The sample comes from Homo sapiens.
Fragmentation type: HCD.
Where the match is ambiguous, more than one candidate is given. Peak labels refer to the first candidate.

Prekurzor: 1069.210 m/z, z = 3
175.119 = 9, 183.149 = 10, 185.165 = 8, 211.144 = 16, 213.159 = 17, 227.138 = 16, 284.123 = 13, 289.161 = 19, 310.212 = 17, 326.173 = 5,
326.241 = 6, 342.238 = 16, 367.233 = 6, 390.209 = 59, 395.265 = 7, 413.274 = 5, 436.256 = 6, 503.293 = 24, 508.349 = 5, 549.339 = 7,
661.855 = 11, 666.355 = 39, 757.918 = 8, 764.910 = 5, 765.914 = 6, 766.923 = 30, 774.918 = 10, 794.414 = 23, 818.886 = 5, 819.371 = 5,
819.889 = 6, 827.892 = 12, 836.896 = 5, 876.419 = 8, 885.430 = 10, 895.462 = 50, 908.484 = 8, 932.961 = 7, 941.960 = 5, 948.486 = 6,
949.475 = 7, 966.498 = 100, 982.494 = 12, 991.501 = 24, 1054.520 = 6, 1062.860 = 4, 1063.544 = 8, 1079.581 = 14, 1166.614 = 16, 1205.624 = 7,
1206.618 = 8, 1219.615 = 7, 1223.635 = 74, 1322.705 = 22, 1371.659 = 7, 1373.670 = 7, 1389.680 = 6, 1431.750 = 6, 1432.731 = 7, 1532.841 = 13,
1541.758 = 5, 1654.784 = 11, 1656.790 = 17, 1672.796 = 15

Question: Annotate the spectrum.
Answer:
| m/z | ion |
|---|---|
| 966.498 | y8 |
| 1223.635 | y11 |
| 390.209 | y3 |
| 895.462 | y7 |
| 666.355 | y5 |
| 766.923 | y14(2+) |
| 503.293 | y4 |
| 794.414 | y6 |
| 1322.705 | y12 |
| 289.161 | y2 |
| 213.159 | internal LV |
| 310.212 | internal PLV |
| 211.144 | internal PL |
| 1166.614 | y10 |
| 1079.581 | y9 |
| 284.123 | internal PAD |
| 1532.841 | y14 |
| 661.855 | y12(2+) |
| 183.149 | internal PL-CO |
| 175.119 | y1 |
| 908.484 | y17(2+) |
| 1206.618 | y11-NH3 |
| 1063.544 | precursor-NH3(3+) |
| 185.165 | internal LV-CO |
| 757.918 | y14-H2O(2+) |
| 949.475 | y8-NH3 |
| 1205.624 | y11-H2O |
| 948.486 | y8-H2O |
| 367.233 | internal PLVG |
| 326.173 | internal DPL |

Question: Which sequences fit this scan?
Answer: LLSIC[Carbamidomethyl]SLLTDC[Carbamidomethyl]NPADPLVGSIATQYLTNR [0.99]